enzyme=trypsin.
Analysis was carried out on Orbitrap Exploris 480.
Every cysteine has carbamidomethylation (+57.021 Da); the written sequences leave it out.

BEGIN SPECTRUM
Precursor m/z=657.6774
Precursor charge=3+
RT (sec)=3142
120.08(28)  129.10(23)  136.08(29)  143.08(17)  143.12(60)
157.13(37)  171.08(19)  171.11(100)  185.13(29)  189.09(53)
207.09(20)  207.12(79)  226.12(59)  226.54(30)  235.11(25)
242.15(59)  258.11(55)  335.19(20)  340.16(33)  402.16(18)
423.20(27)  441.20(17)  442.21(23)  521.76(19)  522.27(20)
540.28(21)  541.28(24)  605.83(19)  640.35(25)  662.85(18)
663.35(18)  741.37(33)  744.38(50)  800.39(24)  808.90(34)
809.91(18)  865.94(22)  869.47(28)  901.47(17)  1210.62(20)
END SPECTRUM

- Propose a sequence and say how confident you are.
  VAALEYNGGNIKTTGFSTK (99%)

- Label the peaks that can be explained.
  [(335.19, "y3"), (741.37, "y7"), (869.47, "y8"), (1210.62, "y12"), (605.83, "y12^2"), (662.85, "y13^2"), (744.38, "y14^2"), (808.90, "y15^2"), (171.11, "b2"), (242.15, "b3"), (129.10, "y1-H2O"), (800.39, "b8-H2O"), (809.91, "b16-H2O^2"), (143.12, "a2"), (143.08, "internal AA"), (157.13, "internal AL-CO"), (171.08, "internal ST-H2O"), (185.13, "internal AL"), (189.09, "internal ST"), (235.11, "internal FS"), (120.08, "imm. F"), (136.08, "imm. Y"), (663.35, "y13^2 M+1")]

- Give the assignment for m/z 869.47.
  m/z 869.47 is due to y8, that is, the last 8 residues (KTTGFSTK), charge 1+.

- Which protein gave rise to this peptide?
  Peptidase S8 (CBS1_04240, A0ABX5QRB4), residues 339 to 357.

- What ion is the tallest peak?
  What appears at m/z 171.11 is b2, namely the first 2 residues (VA), charge 1+.

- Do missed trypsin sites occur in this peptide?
  Count: 1. Location: after K12.